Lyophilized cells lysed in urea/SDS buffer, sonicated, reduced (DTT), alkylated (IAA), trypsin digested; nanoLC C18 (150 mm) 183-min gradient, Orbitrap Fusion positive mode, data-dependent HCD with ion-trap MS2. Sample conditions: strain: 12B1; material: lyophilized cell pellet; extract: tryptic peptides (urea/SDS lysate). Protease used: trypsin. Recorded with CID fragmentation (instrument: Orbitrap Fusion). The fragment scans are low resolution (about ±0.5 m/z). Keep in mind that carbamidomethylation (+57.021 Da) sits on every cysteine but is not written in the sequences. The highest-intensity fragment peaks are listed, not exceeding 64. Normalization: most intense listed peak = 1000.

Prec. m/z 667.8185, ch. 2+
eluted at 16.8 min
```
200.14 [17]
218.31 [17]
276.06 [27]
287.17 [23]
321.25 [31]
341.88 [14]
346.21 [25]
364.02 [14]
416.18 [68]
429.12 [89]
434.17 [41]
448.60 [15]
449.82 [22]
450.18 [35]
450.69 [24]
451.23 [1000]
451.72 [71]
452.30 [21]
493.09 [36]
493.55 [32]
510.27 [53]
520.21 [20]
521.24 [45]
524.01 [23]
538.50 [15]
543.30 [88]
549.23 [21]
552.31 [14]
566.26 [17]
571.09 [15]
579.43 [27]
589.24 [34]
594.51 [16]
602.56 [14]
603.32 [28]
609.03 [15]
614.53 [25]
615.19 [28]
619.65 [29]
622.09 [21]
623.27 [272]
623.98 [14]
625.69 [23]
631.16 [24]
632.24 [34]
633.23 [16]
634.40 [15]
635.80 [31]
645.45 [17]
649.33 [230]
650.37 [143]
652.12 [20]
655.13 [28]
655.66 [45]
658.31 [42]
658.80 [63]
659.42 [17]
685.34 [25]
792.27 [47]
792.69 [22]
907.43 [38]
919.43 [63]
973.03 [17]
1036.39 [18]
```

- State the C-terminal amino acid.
  R = arginine.

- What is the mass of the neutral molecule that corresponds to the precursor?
  The m/z less the proton mass (1.00728), all multiplied by 2, is 1333.622 Da.

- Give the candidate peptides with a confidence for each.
  AKVEDM[Oxidation]NDIQR [secure]

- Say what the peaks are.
  * 416.18 = y(3)
* 451.23 = b(8)-H2O²⁺
* 543.30 = b(5)
* 623.27 = y(10)-H2O²⁺
* 658.80 = parent-H2O²⁺
* 907.43 = y(7)
* 919.43 = b(8)

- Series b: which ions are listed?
  b5 and b8.

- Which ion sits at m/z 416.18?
  m/z 416.18 is identified as y(3), representing the last 3 residues (IQR), charge 1+.